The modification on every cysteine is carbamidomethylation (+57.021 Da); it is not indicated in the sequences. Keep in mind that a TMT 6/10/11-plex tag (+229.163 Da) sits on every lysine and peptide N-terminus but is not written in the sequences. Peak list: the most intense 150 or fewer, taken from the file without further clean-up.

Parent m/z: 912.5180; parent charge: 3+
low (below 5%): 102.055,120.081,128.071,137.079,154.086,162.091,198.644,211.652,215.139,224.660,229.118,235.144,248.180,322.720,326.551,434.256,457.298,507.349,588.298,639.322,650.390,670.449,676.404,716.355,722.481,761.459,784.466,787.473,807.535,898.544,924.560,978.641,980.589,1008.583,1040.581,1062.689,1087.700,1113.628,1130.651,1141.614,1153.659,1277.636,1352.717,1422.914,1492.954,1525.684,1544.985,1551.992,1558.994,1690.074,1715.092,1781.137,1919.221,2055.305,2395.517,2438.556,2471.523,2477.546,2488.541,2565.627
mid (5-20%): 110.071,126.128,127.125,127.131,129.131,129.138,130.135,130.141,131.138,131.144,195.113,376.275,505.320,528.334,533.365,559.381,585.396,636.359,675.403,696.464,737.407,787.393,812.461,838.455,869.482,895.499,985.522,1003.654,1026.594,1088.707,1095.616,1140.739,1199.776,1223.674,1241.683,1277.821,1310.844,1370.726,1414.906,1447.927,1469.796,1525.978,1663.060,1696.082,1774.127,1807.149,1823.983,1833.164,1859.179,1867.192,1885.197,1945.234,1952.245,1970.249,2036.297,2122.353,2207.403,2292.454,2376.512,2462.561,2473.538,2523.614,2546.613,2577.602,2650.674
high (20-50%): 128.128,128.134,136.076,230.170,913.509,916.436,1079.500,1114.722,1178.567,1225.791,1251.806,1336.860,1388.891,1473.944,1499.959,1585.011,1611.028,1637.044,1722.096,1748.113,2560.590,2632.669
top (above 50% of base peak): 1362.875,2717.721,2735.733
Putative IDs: {"NLAFHTLSQEVLLKEFSTIS": 0.90}
Chemical formula: C120[13C]8H205N27[15N]2O36
Precursor error: +0.4 ppm
Cleavages seen: 11 of 19
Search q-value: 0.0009
Protein match: Armadillo-like helical domain-containing protein 3 (ARMH3, Q5T2E6)
Precursor neutral mass: 2734.532 Da
Peak annotations:
imm. E: 102.06
imm. H: 110.07
imm. F: 120.08
reporter: 126.13
reporter: 127.13
reporter: 127.13
reporter: 128.13
reporter: 128.13
reporter: 129.13
reporter: 129.14
reporter: 130.14
reporter: 130.14
reporter: 131.14
reporter: 131.14
cleaved tag: 230.17
b2: 457.30
b3: 528.33
b4: 675.40
b4 13C: 676.40
a5: 784.47
b5: 812.46
b6-H2O: 895.50
b7-H2O: 1008.58
b7: 1026.59
y7: 1040.58
b8-H2O: 1095.62
b8: 1113.63
y8: 1153.66
b9-H2O: 1223.67
b9: 1241.68
b10-H2O: 1352.72
b10: 1370.73
b11: 1469.80

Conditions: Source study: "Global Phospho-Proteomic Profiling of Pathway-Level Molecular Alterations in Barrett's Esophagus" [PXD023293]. The biological material was derived from Homo sapiens. The sample: material: esophageal biopsy; multiplexed: Barrett's esophagus, paired adjacent normal and non-Barrett's control biopsies. The protein sample was treated with trypsin for digestion. Analysis was carried out on Q Exactive HF-X. These are deconvoluted peaks, so an ion of higher charge, the precursor included, can appear at its 1+ m/z.